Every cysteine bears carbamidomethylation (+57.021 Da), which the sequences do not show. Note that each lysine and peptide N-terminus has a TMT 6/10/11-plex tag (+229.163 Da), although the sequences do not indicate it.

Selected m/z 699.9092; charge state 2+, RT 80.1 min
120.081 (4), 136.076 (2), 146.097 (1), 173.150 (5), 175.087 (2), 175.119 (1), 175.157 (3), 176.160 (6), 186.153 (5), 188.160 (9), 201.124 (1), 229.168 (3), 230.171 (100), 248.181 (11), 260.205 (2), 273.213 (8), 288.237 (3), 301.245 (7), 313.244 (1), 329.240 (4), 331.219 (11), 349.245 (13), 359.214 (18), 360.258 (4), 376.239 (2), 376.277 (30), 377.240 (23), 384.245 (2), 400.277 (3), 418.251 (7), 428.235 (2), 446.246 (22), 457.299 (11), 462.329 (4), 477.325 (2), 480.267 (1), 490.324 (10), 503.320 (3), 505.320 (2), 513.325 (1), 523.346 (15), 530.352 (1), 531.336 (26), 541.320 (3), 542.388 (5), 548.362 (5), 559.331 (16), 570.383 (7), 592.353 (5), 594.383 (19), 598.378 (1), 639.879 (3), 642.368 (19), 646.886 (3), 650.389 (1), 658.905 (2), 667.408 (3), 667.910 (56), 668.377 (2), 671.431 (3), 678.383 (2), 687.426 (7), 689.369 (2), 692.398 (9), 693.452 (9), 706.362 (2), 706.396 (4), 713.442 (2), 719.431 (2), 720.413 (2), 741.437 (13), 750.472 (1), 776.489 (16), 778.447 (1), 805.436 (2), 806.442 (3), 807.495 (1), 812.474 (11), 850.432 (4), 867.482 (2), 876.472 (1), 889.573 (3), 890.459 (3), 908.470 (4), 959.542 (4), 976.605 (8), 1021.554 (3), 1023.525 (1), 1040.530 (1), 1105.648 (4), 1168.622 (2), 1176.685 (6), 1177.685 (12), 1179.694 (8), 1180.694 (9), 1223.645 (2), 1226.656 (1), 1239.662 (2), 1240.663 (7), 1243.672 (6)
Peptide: ESIM(ox)VAFK
Estimated probability: 99%
Competing matches: -
Formula: C58[13C]8H109N11[15N]2O17S | Calculated mass: 1397.7994 Da | Precursor mass error: +3.2 ppm | Intensity explained: 57% | Observed mass: 1397.804 Da
Assigned peaks: 376.28 y1 +K; 523.35 y2 +F; 594.38 y3 +A; 693.45 y4 +V; 359.21 b1 +E; 446.25 b2 +S; 559.33 b3 +I; 706.36 b4 +M(ox); 805.44 b5 +V; 876.47 b6 +A; 776.49 y5-CH4SO; 889.57 y6-CH4SO; 976.61 y7-CH4SO; 428.24 b2-H2O; 541.32 b3-H2O; 642.37 b4-CH4SO; 741.44 b5-CH4SO; 812.47 b6-CH4SO; 959.54 b7-CH4SO; 331.22 a1; 418.25 a2; 531.34 a3; 667.91 parent-CH4SO++; 120.08 immonium F; 230.17 cleaved tag

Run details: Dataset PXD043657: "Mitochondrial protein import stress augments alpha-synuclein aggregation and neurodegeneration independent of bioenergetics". Sample organism: Mus musculus. Sample conditions: material: spinal cord, Triton X-100 insoluble fraction; extract: 0.5% Triton X-100 insoluble fraction. enzyme=trypsin. The mass spectrometer was Orbitrap Fusion Lumos.